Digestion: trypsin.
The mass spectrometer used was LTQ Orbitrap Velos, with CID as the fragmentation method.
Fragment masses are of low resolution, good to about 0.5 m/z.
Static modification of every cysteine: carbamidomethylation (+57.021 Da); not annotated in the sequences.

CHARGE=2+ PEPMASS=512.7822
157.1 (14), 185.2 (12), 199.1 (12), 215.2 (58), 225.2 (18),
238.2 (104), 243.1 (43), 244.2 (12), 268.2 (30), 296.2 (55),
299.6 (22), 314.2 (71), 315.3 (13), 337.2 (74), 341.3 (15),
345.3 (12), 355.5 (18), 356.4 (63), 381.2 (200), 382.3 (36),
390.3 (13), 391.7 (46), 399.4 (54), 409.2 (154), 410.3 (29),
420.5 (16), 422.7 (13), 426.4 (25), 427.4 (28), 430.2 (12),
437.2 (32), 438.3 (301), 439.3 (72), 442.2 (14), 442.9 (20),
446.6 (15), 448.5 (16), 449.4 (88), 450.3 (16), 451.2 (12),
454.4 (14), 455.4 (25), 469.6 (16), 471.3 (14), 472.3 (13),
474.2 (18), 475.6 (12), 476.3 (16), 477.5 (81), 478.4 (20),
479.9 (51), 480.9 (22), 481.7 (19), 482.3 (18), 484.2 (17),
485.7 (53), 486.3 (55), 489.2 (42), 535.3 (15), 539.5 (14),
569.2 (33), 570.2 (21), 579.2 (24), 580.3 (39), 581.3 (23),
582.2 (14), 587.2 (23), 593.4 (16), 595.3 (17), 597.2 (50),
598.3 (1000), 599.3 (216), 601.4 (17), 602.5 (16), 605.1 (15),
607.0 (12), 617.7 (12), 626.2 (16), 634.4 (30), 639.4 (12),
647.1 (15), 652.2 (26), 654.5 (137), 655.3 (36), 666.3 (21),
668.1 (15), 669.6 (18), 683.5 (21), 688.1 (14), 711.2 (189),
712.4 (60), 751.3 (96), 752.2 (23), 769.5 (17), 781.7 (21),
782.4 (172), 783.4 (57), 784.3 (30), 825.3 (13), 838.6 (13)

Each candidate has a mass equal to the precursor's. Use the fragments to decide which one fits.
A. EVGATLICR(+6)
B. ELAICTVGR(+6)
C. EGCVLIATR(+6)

B (ELAICTVGR(+6)).

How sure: 0.99
Fragment annotation:
y2 238.2
y3 337.2
y4 438.3
y5 598.3
y6 711.2
y7 782.4
b2 243.1
b3 314.2
y5-H2O 580.3
b3-H2O 296.2
b4-H2O 409.2
b5-H2O 569.2
a2 215.2
b4-H2O M+1 410.3
y4 M+1 439.3
y5 M+1 599.3
y7 M+1 783.4